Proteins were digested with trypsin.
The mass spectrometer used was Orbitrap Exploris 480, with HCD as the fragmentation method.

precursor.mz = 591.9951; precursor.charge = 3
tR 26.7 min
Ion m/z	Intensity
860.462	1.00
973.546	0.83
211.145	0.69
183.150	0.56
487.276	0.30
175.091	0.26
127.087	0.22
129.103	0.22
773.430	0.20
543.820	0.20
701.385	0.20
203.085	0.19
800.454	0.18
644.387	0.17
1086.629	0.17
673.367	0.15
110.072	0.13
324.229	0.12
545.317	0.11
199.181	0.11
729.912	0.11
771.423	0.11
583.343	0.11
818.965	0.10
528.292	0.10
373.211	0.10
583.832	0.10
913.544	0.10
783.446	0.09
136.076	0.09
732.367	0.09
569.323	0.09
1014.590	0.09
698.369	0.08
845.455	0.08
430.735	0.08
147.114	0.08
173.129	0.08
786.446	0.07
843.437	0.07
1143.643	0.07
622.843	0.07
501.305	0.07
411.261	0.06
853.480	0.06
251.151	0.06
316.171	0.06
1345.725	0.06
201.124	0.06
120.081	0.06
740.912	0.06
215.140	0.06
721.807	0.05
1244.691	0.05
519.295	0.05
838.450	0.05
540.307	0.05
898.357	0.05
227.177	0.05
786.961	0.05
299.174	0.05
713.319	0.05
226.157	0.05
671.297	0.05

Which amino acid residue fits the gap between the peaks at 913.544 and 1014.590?
The spacing comes out at 101.046. That corresponds to threonine (T), residue mass 101.048.

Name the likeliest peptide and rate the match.
AMILTTETLVAEKPEK
Confidence: 99%
Other contenders: none

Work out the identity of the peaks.
y1 147.114, y3 373.211, y4 501.305, y6 701.385, y7 800.454, y8 913.544, y9 1014.590, y10 1143.643, y11 1244.691, y11^2 622.843, y12 1345.725, y12^2 673.367, y13^2 729.912, y14^2 786.446, b2 203.085, b3 316.171, y1-H2O 129.103, b8-H2O 843.437, b14-H2O^2 740.912, a2 175.091

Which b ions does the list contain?
b2 and b3.

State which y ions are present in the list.
y1, y3, y4, y6, y7, y8, y9, y10, y11, y12, y13 and y14.